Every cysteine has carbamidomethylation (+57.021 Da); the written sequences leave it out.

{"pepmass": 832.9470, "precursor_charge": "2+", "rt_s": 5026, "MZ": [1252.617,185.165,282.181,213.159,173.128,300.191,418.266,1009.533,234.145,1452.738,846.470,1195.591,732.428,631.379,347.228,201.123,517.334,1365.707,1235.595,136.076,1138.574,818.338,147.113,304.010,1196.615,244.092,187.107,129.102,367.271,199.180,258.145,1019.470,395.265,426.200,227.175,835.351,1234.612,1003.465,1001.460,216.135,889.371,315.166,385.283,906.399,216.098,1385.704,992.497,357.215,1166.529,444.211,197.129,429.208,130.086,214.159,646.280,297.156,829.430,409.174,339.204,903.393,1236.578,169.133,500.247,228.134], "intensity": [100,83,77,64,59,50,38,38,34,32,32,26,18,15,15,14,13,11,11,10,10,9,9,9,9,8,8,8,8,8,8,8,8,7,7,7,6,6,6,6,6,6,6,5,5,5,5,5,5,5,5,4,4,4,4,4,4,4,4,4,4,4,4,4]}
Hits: {"IVSIGGEYNTNVALSK": "99%"}
PTMs: none; Chemical formula: C73H121N19O25; Calculated mass: 1663.8781 Da; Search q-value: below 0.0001; Measured neutral mass: 1663.879 Da; Residues whose order the peaks leave open: I1-V2
Identified fragments: y1-H2O at 129.102; y1-NH3 at 130.086; Y immonium at 136.076; y1 at 147.113; int(SI-CO) at 173.128; a2 at 185.165; int(VS) at 187.107; int(SI) at 201.123; b2 at 213.159; int(NT) at 216.098; y2-H2O at 216.135; int(IGG) at 228.134; y2 at 234.145; int(GGE) at 244.092; int(SIG) at 258.145; b3-H2O at 282.181; int(TNV-H2O) at 297.156; b3 at 300.191; int(TNV) at 315.166; y3 at 347.228; int(VSIG) at 357.215; b4-H2O at 395.265; y4 at 418.266; int(NTNV) at 429.208; y5 at 517.334; y6 at 631.379; y7 at 732.428; y8 at 846.470; y9-NH3 at 992.497; y9 at 1009.533; y10 at 1138.574; y11 at 1195.591; y12-H2O at 1234.612; y12-NH3 at 1235.595; y12 at 1252.617; y13 at 1365.707; y14 at 1452.738

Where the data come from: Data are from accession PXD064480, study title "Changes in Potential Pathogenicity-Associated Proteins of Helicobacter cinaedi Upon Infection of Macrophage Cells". The sample under study is from Helicobacter cinaedi CCUG 18818 = ATCC BAA-847. The sample: strain: ATCC BAA-847. The digesting enzyme was trypsin. Measurements were performed with Q Exactive HF as the instrument.